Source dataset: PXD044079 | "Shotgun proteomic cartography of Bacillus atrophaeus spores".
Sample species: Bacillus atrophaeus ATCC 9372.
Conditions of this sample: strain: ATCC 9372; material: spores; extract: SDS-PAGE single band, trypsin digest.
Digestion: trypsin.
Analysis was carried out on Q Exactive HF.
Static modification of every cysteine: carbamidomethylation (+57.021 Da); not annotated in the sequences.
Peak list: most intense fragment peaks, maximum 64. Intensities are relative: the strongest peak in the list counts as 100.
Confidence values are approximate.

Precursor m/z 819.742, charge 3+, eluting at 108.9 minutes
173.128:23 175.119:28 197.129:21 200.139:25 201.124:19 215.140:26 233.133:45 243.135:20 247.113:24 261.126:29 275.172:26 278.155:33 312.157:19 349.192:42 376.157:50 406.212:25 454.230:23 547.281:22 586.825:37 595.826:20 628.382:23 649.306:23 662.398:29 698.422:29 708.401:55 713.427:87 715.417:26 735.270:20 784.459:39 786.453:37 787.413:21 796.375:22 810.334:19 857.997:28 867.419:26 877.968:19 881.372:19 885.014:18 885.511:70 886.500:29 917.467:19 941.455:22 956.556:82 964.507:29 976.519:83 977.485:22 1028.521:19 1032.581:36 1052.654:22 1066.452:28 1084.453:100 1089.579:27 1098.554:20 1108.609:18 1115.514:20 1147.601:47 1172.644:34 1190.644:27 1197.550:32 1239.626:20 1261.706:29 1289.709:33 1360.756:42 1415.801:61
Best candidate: ETDVHTTDGQILDFTAPNLELK
Estimated confidence: high, 90%
Formula: C107H169N27O39; Explained intensity: 23%; Organism: Bacillus atrophaeus; Order taken from the database: E1-Q10, P17-K22
Peak labels: y6 (713.427) | y7 (784.459) | y8 (885.511) | y9 (1032.581) | y10 (1147.601) | b10 (1084.453) | b11 (1197.550) | b8-H2O (881.372) | b10-H2O (1066.452) | internal PNLE (454.230)
Likely also present: M(+15.99)LDVNNFEYMNIGLASPDKIR, 3+, precursor 819.40. Ions: y1 (175.119) | b3 (376.157) | y5 (628.382) | y6 (715.417) | y7 (786.453) | y9 (956.556)